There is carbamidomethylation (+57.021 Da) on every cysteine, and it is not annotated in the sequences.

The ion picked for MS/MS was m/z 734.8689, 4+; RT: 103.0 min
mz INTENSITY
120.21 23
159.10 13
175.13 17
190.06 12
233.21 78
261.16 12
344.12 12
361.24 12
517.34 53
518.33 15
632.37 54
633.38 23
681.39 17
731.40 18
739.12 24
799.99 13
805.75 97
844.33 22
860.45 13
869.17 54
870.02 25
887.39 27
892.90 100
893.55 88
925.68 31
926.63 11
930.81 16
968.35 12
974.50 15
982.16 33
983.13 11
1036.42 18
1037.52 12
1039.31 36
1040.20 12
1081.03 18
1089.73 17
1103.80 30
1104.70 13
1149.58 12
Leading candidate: FIFDSRDEAAAERLDILNEVDGVWR - confident, 99%
PTMs: none | Chemical formula: C130H198N36O42 | Monoisotopic mass: 2935.4464 Da | Matched intensity: 65% | Bonds covered: 12 of 24 | From protein: succinate dehydrogenase (sdhB, I7G4J1) | Protein's organism: Mycolicibacterium smegmatis | Residues whose order the peaks leave open: F3-D4, S5-D15, G22-V23
Labelled peaks: immonium W at 159.10, y1 at 175.13, a2 at 233.21, b2 at 261.16, y2-NH3 at 344.12, y2 at 361.24, y4 at 517.34, y4 isotope at 518.33, y5 at 632.37, y5 isotope at 633.38, y6 at 731.40, y21(3+) at 805.75, y7 at 860.45, b15(2+) at 869.17, y15(2+) or y23(3+) at 892.90, b16(2+) at 925.68, y24(3+) at 930.81, y8 at 974.50, b17(2+) at 982.16, b18(2+) at 1039.31, b19(2+) at 1103.80

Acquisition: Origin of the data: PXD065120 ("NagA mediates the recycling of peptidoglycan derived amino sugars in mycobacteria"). Organism of origin: Mycolicibacterium smegmatis. The sample: material: whole cells; medium: Middlebrook 7H9; time: mid-exponential phase (OD600 0.8); genotype: nagA deletion mutant. Digestion protease: trypsin. Instrument of acquisition: Orbitrap Fusion. Low-resolution MS/MS; allow 0.5 m/z on fragment masses.